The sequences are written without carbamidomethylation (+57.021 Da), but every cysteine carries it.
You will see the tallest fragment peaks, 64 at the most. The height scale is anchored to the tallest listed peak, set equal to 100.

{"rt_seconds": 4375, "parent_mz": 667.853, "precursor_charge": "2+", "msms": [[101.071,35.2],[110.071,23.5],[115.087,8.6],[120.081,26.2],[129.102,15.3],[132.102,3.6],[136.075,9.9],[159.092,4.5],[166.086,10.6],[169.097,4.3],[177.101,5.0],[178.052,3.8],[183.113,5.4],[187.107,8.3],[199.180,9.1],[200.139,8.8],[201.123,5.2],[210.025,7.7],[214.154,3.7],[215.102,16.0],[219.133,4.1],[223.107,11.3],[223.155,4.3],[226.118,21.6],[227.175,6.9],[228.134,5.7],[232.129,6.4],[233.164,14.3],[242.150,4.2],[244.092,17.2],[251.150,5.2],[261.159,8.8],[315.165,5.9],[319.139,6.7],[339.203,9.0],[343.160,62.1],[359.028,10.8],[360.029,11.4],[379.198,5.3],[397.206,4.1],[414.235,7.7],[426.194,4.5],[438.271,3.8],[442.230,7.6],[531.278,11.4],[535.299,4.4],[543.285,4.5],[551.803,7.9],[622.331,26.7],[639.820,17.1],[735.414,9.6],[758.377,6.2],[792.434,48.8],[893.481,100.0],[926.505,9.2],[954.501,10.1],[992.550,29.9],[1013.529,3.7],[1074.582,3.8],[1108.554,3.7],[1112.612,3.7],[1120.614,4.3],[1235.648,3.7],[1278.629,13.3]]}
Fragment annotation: {"y1": 166.086, "y2": 223.107, "y4": 379.198, "y5": 535.299, "y6": 622.331, "y7": 735.414, "y8": 792.434, "y9": 893.481, "y10": 992.550, "y11": 1120.614, "y12": 1235.648, "b2": 215.102, "b3": 343.160, "b4": 442.230, "b10": 1013.529, "b11": 1112.612, "y11-H2O^2": 551.803, "a2": 187.107, "a3": 315.165, "a4": 414.235, "internal VT-H2O": 183.113, "internal QV-CO": 200.139, "internal VT": 201.123, "internal QV": 228.134, "internal DQ": 244.092, "imm. Q": 101.071, "imm. F": 120.081}
Top hit: VDQVTGISRGVGF
Match probability: 0.90
PTMs: none | Formula: C58H95N17O19 | Intensity explained: 61% | Bond coverage: 12 of 12 | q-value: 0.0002 | Taxon: Homo sapiens | Precursor neutral mass: 1333.691 Da | Order not shown by the fragments: none

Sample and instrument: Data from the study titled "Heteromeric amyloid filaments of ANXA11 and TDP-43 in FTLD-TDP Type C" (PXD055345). This sample is of Homo sapiens origin. Recorded for this sample: material: prefrontal cortex, sarkosyl-insoluble filament extract; clinical group: FTLD-TDP type C; extract: sarkosyl-insoluble, chymotrypsin digest; fraction: 4. Peptides were generated by digestion with chymotrypsin. Mass spectrometer: Q Exactive Plus. Fragmentation method: HCD.